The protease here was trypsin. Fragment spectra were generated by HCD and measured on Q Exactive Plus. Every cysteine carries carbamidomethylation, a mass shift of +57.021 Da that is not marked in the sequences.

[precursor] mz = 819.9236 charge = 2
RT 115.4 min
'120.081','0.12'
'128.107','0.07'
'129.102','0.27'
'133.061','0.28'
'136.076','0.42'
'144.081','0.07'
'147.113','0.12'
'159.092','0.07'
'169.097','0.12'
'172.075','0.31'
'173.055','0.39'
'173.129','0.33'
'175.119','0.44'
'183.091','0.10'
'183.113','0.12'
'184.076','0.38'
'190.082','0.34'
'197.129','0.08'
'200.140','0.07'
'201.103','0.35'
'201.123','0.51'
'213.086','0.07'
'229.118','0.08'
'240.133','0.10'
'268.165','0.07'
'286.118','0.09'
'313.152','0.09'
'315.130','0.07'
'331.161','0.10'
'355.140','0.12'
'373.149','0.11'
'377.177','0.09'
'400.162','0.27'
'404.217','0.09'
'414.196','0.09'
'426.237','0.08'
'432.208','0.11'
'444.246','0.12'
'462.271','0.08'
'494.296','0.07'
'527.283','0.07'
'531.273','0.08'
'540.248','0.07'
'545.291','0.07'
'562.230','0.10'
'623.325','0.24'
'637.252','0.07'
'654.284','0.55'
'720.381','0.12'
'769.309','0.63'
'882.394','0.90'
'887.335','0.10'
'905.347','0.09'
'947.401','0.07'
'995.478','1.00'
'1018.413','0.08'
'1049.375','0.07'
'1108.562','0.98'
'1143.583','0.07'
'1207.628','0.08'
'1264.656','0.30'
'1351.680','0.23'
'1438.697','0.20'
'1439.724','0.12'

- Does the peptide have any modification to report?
  No, none.

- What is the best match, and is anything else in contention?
  VTSSGVLLLDNYSDR
How sure: 0.99

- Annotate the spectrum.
  * 136.076 = Imm-Y
* 173.129 = a2+
* 175.119 = y1+
* 183.113 = b2-H2O+
* 201.123 = b2+
* 229.118 = internal LD
* 331.161 = internal SSGV
* 377.177 = y3+
* 404.217 = a5+
* 414.196 = b5-H2O+
* 432.208 = b5+
* 531.273 = b6+
* 637.252 = y5-NH3+
* 654.284 = y5+
* 769.309 = y6+
* 882.394 = y7+
* 995.478 = y8+
* 1108.562 = y9+
* 1207.628 = y10+
* 1264.656 = y11+
* 1351.680 = y12+

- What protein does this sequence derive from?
  3',5'-cyclic-AMP phosphodiesterase 4D (Pde4d, Q01063), residues 533 to 547; the same sequence is also encoded elsewhere (other genes: 1).

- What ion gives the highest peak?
  The peak at m/z 995.478 is assigned to y8+, which represents the last 8 residues (LLDNYSDR), charge 1+.

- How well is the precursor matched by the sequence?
  Theoretical m/z 819.9203; mass error +4.0 ppm.